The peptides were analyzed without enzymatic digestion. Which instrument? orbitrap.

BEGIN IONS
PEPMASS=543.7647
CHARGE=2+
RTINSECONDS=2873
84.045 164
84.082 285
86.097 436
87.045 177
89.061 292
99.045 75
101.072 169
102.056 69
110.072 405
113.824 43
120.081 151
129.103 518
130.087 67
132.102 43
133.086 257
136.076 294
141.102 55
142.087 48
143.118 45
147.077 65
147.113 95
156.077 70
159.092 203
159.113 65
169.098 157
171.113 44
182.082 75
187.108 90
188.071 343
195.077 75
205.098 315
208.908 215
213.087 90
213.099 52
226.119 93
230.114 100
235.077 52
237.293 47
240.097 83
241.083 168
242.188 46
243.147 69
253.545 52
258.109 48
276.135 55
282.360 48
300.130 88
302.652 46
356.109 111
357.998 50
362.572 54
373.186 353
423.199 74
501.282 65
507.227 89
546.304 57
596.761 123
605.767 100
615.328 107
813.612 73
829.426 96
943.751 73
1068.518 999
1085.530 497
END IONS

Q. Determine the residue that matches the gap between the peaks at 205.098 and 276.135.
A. Difference 71.037, in line with alanine (A) (residue mass 71.037).

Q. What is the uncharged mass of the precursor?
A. 1085.515 Da; that is (m/z − 1.00728) times 2.

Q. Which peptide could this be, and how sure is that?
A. QEDVNKPAW
ID confidence: 99%
Other candidates: -

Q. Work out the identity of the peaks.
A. y1 (205.098) | y2 (276.135) | y3 (373.186) | y4 (501.282) | y5 (615.328) | y7 (829.426) | b2 (258.109) | b2-18 (240.097) | b2-17 (241.083) | b3-17 (356.109) | a1 (101.072) | a2 (230.114) | imm. E-18 (84.045) | imm. K-17 (84.082) | imm. E (102.056) | imm. W (159.092)

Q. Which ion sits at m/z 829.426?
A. Peak at m/z 829.426, assigned y7: the last 7 residues (DVNKPAW), charge 1+.

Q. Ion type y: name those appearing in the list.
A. y1, y2, y3, y4, y5 and y7.